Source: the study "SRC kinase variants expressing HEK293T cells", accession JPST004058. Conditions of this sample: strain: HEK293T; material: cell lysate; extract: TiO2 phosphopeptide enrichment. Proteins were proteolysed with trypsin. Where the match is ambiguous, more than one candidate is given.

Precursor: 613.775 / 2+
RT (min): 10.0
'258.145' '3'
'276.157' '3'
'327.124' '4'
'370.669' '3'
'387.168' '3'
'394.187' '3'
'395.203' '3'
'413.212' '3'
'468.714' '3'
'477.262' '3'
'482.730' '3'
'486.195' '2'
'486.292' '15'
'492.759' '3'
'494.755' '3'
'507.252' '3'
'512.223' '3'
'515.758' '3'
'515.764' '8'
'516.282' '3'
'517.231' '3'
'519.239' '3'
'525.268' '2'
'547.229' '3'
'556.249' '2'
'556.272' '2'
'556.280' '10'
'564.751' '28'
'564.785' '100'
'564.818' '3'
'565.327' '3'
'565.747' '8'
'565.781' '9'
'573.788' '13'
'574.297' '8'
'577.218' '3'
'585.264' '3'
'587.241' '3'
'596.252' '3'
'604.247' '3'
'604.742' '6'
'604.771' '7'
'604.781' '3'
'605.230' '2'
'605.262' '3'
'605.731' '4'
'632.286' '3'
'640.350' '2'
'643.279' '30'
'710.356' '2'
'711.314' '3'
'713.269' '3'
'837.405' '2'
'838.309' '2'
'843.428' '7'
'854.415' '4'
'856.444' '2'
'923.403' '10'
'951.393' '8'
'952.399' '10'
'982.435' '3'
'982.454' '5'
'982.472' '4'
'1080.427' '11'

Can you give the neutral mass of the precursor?
Neutral mass = 2 × (m/z − 1.00728) = 1225.535 Da.

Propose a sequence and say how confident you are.
GSSERGS(ph)PIEK
Conf.: probable, 95%

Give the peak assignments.
258.145,y2-18
276.157,y2
370.669,b8-98(2+)
486.292,y4
492.759,y9-98(2+)
517.231,b5
556.249,b6-18
564.785,precursor-98(2+)
585.264,y10(2+)
604.771,precursor-18(2+)
605.262,precursor-17(2+)
643.279,b7-98
838.309,b8
923.403,a9
951.393,b9
982.454,b10-98
1080.427,b10

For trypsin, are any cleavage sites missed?
Missed cleavages: 1; C-terminal to R5.